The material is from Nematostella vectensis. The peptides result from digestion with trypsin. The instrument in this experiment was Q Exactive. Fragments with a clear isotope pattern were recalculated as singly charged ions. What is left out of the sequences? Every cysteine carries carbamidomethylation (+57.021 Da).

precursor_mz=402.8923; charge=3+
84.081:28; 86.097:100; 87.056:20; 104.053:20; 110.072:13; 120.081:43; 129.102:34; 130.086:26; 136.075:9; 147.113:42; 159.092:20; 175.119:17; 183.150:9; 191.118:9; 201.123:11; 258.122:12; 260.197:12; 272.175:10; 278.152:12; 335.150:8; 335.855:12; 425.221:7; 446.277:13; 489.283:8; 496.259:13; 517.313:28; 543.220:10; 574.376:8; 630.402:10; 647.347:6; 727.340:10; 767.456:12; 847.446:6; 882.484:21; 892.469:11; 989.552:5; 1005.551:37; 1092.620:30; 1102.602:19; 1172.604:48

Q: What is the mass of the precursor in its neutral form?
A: 1205.655 Da, obtained as 3 × (m/z − 1.00728).

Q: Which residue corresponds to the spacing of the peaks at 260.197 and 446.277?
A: The gap amounts to 186.080; the matching residue is tryptophan (W) at residue mass 186.079.

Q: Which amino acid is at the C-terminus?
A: Lysine [K].

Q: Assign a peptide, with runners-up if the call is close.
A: NPIDHIAWIK, probability 99%

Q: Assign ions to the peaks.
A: 147.113 = y1, 260.197 = y2, 446.277 = y3, 517.313 = y4, 630.402 = y5, 767.456 = y6, 882.484 = y7, 1092.620 = y9, 129.102 = y1-H2O, 130.086 = y1-NH3, 489.283 = y8-H2O++, 87.056 = a1, 258.122 = internal-AW, 647.347 = internal-PIDHIA, 84.081 = Imm-K-NH3, 86.097 = Imm-L/I, 110.072 = Imm-H, 159.092 = Imm-W

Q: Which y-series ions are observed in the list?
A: y1, y2, y3, y4, y5, y6, y7 and y9.

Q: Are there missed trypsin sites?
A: No.

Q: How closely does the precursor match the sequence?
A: Taking 402.8925 as the calculated m/z, the error equals -0.5 ppm.